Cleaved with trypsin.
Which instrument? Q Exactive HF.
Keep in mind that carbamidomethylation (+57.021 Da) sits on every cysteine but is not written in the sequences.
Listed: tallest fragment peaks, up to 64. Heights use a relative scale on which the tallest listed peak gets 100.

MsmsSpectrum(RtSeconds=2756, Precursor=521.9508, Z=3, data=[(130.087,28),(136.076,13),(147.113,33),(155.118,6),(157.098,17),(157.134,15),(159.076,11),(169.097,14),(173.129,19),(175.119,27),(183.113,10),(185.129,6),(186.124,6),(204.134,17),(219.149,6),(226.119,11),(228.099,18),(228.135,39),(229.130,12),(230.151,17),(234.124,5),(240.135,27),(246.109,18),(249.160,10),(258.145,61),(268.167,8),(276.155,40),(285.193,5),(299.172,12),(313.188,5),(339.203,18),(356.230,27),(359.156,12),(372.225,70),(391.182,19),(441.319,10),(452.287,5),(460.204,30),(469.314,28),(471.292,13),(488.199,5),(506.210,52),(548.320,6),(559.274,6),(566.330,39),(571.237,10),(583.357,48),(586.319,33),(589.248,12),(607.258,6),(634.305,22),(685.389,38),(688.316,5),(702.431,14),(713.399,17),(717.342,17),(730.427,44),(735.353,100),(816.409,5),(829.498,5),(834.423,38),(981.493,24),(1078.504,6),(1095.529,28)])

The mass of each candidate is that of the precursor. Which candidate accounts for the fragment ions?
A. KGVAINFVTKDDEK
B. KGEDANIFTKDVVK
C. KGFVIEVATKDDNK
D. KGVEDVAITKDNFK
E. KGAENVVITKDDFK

A, i.e. KGVAINFVTKDDEK.

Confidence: very strong
Fragment matches: y1-NH3 130.087; y1 147.113; int GV 157.098; int AI-CO 157.134; b2-NH3 169.097; int AI 185.129; b2 186.124; int IN 228.135; int TK 230.151; y2-H2O 258.145; b3-NH3 268.167; y2 276.155; b3 285.193; int AIN 299.172; b4-NH3 339.203; b4 356.230; int KDD 359.156; y3 391.182; a5 441.319; b5-NH3 452.287; int TKDD 460.204; b5 469.314; y4-H2O 488.199; y4 506.210; b6-NH3 566.330; b6 583.357; y5 634.305; a7 702.431; b7-NH3 713.399; y6-H2O 717.342; b7 730.427; y6 735.353; y7-H2O 816.409; b8 829.498; y7 834.423; y8 981.493; y9-NH3 1078.504; y9 1095.529